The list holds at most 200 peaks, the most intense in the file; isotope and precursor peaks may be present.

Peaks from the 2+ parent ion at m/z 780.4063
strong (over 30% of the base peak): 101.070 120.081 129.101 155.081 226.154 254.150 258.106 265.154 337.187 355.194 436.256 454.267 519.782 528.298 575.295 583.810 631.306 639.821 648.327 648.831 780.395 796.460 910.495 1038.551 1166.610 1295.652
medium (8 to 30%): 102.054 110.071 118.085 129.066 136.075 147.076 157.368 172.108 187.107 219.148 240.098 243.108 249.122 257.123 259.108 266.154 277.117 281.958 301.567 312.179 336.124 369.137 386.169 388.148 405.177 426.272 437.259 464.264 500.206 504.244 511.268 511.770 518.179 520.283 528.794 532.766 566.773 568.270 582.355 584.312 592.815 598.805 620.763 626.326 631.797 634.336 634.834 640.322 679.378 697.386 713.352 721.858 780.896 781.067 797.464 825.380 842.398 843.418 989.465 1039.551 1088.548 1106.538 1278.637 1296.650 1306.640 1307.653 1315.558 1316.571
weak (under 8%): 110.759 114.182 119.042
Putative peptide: PGVTVKDVNQQEFV
Confidence: 0.99
Molecular formula: C69H110N18O23
Theoretical neutral mass: 1558.7991 Da
Bonds covered: 12 of 13
Taxon: Homo sapiens
Neutral mass: 1558.798 Da
Stretches of unproven order: P1-G2
Assignments: 265.154 -> y2; 120.081 -> immonium F; 155.081 -> b2; 254.150 -> b3; 454.267 -> b5; 648.327 -> b12 2+; 337.187 -> b4-H2O; 583.810 -> b11 2+; 1038.551 -> b10; 436.256 -> b5-H2O; 796.460 -> b8; 910.495 -> b9; 639.821 -> b12-NH3 2+; 1295.652 -> b12; 355.194 -> b4; 575.295 -> b11-NH3 2+; 648.831 -> b12 2+ M+1; 1166.610 -> b11; 101.070 -> immonium Q; 519.782 -> b10 2+; 258.106 -> int(QE); 226.154 -> a3; 1039.551 -> b10 M+1; 697.386 -> b7; 582.355 -> b6; 118.085 -> y1; 713.352 -> b13-NH3 2+; 584.312 -> b11 2+ M+1; 249.122 -> int(EF-CO); 240.098 -> int(QE-H2O); 500.206 -> int(NQQE); 640.322 -> b12-NH3 2+ M+1; 1106.538 -> y9; 243.108 -> int(NQ); 1296.650 -> b12 M+1; 1306.640 -> y11; 277.117 -> int(EF); 437.259 -> b5-H2O M+1; 1278.637 -> b12-NH3; 520.283 -> b10 2+ M+1; 679.378 -> b7-H2O; 405.177 -> int(QEF); 1088.548 -> y9-H2O; 426.272 -> a5; 1307.653 -> y11 M+1; 511.770 -> b10-NH3 2+ M+1; 797.464 -> b8 M+1; 504.244 -> y4-H2O; 257.123 -> int(QQ); 259.108 -> int(EF-H2O); 102.054 -> immonium E; 511.268 -> b10-NH3 2+; 721.858 -> b13 2+

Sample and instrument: The biological source of the sample is Homo sapiens. Conditions of this sample: material: sperm; extract: acid-extracted protamines, gel bands of protamine 1 and 2. Enzyme: trypsin. Data acquired on Orbitrap Fusion Lumos.